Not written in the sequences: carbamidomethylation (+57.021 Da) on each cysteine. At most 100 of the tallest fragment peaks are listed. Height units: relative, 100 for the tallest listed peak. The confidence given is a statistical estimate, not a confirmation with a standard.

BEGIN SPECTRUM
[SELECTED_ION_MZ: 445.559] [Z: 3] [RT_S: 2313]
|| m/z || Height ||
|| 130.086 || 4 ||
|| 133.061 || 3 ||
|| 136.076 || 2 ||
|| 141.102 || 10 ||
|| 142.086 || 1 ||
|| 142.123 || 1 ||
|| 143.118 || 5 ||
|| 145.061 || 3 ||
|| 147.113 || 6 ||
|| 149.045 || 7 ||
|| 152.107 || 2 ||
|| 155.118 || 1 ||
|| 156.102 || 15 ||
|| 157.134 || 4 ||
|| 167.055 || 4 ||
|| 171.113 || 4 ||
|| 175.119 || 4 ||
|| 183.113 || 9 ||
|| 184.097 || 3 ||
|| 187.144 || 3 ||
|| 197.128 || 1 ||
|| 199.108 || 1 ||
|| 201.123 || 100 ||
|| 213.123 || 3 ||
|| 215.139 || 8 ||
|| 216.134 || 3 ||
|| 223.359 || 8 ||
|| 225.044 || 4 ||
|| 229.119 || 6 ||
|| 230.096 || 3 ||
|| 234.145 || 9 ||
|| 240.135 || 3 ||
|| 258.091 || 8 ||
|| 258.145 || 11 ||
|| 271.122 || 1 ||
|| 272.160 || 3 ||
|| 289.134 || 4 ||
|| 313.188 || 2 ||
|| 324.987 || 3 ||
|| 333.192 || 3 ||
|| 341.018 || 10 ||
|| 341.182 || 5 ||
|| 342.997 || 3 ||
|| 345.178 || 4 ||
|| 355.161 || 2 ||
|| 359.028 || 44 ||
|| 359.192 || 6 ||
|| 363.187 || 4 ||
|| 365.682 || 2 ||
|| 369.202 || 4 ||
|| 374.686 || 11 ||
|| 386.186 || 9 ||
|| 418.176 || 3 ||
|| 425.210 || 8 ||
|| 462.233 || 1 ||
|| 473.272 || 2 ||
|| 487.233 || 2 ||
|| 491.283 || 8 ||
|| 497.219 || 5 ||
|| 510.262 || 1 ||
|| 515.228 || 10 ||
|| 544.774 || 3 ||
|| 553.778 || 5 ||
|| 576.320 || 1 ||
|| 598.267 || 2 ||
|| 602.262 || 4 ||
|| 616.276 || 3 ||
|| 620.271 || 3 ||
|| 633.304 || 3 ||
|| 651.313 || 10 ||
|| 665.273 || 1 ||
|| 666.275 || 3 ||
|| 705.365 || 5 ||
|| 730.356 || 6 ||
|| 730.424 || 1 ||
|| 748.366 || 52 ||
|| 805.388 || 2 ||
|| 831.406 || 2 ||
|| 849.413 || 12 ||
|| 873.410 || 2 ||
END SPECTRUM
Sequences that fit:
#1 DISGLTPCKESK (99%)
Modified residues: only the fixed ones
Formula: C55H95N15O21S
Calculated mass: 1333.6548 Da
Intensity explained: 66%
Backbone bonds with an ion: 9 of 11
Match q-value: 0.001
Protein: Photosystem I reaction center subunit III (KK1_001676, A0A151SKT6)
Position in protein: 64-75
Peptide ends: one end was not made by the enzyme
Fragment annotation:
130.086 → y1-NH3
143.118 → GL-CO internal
145.061 → SG internal
147.113 → y1
171.113 → GL internal
187.144 → LT-CO internal
197.128 → LT-H2O internal
199.108 → TP internal
201.123 → a2
215.139 → LT internal
216.134 → y2-H2O
229.119 → b2
230.096 → PC-CO internal
234.145 → y2
240.135 → KE-H2O internal
258.091 → PC internal
258.145 → KE internal
272.160 → GLT internal
289.134 → CK internal
345.178 → y3-H2O
355.161 → b4-H2O
359.192 → SGLT internal
363.187 → y3
365.682 → y6-H2O++
374.686 → y6++
386.186 → PCK internal
418.176 → CKE internal
425.210 → y7++
473.272 → y4-H2O
487.233 → TPCK internal
491.283 → y4
510.262 → y9++
515.228 → PCKE internal
544.774 → y10-H2O++
553.778 → y10++
602.262 → PCKES internal
633.304 → y5-H2O
651.313 → y5
730.356 → y6-H2O
748.366 → y6
831.406 → y7-H2O
849.413 → y7

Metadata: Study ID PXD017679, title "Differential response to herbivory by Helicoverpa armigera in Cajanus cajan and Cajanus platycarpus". The sample is from Cajanus cajan. The sample: material: leaf. For digestion, trypsin was used. Measurements were performed with Q Exactive HF as the instrument.